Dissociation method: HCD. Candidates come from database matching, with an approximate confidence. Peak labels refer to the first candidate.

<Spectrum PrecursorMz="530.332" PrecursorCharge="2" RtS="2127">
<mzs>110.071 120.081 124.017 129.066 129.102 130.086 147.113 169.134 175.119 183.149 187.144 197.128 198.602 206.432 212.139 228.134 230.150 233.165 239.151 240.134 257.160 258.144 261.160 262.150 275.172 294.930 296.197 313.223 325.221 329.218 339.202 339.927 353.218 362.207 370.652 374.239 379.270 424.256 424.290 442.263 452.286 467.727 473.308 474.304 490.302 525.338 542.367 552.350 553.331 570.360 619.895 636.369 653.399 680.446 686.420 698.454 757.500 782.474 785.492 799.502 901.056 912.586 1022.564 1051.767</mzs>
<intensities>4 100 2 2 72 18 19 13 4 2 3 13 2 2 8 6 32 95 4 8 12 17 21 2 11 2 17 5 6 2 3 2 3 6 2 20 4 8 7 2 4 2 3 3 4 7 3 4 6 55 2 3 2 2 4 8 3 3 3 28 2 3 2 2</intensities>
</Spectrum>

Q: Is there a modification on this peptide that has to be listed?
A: No modification to report.

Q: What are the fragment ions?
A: y1 = 147.113; y2 = 275.172; y3 = 374.239; y4 = 473.308; y5 = 570.360; y6 = 698.454; y7 = 799.502; y8 = 912.586; b2 = 261.160; b3 = 362.207; b4 = 490.302; b6 = 686.420; b7 = 785.492; y1-H2O = 129.102; y1-NH3 = 130.086; y2-H2O = 257.160; y2-NH3 = 258.144; y5-NH3 = 553.331; y7-NH3 = 782.474; a2 = 233.165; a7 = 757.500; internal PV-CO = 169.134; internal PV = 197.128; internal TK-H2O = 212.139; internal VQ = 228.134; internal TK = 230.150; internal PVV = 296.197; internal KPV = 325.221; internal PVVQ = 424.256; internal KPVV = 424.290; Imm-F = 120.081

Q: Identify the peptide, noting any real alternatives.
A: FITKPVVQK
Est. probability: 99%

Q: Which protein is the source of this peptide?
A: Titin (TTN, Q8WZ42), residues 1084 to 1092.